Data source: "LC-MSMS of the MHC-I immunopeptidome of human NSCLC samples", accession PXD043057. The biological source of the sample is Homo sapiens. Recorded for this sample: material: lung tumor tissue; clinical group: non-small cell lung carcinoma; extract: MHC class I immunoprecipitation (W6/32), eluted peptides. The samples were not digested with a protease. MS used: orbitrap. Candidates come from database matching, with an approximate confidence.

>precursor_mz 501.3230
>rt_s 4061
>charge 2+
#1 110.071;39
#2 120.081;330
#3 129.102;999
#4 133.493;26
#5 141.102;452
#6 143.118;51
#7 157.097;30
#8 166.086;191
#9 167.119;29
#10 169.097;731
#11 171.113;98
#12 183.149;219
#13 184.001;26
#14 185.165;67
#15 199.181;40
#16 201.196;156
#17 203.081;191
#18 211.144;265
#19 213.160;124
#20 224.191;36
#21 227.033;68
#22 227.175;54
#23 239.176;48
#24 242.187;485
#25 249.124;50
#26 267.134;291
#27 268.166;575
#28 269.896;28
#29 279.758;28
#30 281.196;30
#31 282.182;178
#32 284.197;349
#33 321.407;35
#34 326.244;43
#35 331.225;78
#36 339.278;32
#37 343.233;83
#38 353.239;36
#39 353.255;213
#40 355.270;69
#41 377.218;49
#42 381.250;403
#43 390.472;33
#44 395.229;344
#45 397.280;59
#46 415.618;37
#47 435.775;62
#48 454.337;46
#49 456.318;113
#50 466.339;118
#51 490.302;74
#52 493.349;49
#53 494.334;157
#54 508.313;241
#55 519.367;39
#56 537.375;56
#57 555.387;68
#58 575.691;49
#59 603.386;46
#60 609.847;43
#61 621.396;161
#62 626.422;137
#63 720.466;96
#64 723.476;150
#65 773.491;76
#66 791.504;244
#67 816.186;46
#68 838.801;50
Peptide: LPAVILKTF
ID confidence: 85%
Other candidates: IPAVILKTF, probability 15%
I/L variants: identical fragment masses.
Monoisotopic mass: 1000.6321 Da | Precursor error: -0.7 ppm | Observed mass: 1000.631 Da | Stretches of unproven order: L1-P2
Peak identities, assuming the first: imm(F) = 120.081, y1 = 166.086, a2 = 183.149, b2 = 211.144, y2-H2O = 249.124, y2 = 267.134, internal PAV = 268.166, b3 = 282.182, internal AVI = 284.197, internal VIL = 326.244, internal LKT = 343.233, a4 = 353.255, internal ILK = 355.270, y3-H2O = 377.218, b4 = 381.250, y3 = 395.229, internal AVIL = 397.280, y8-H2O(2+) = 435.775, internal VILK = 454.337, internal ILKT = 456.318, a5 = 466.339, y4-H2O = 490.302, b5 = 494.334, y4 = 508.313, y5-H2O = 603.386, y5 = 621.396, y6 = 720.466, y7-H2O = 773.491, y7 = 791.504